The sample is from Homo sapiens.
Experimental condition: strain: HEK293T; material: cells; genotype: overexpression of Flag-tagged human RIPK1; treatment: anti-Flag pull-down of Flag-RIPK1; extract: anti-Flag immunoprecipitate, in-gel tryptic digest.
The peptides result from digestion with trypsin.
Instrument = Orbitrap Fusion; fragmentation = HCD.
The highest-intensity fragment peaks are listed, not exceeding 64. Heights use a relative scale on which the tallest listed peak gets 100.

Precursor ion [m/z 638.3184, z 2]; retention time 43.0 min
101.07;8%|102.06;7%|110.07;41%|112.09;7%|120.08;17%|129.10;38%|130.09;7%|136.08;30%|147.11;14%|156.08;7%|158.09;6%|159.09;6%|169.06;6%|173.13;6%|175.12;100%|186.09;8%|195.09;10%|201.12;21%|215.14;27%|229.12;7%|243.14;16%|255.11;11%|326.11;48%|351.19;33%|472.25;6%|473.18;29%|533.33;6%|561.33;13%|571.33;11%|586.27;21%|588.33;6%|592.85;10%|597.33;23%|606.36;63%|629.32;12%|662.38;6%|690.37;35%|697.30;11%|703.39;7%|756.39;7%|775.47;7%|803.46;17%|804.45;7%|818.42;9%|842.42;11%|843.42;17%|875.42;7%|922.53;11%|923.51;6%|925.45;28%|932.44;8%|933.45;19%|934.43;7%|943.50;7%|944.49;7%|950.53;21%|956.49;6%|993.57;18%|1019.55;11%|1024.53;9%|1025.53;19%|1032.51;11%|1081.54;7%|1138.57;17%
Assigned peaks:
175.12	y1
326.11	y2
473.18	y3
586.27	y4
925.45	y7
1081.54	y8
1138.57	y9
195.09	b2
351.19	b3
561.33	b5
690.37	b6
803.46	b7
950.53	b8
158.09	y1-17
697.30	y5-18
533.33	a5
662.38	a6
922.53	a8
215.14	int LE-28
243.14	int LE
102.06	E immonium
110.07	H immonium
112.09	R-17 immonium
120.08	F immonium
Sequence: HGRPLELFC(triox)R (probable, 90%)
Precursor mass error: +2.6 ppm; Explained intensity: 52%; Backbone bonds with an ion: 8 of 9; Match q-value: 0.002; From protein: E3 ubiquitin-protein ligase TRIM65 (TRIM65, Q6PJ69); Residues: 98-107; Taxon: Homo sapiens; Precursor neutral mass: 1274.622 Da; Order not shown by the fragments: P4-L5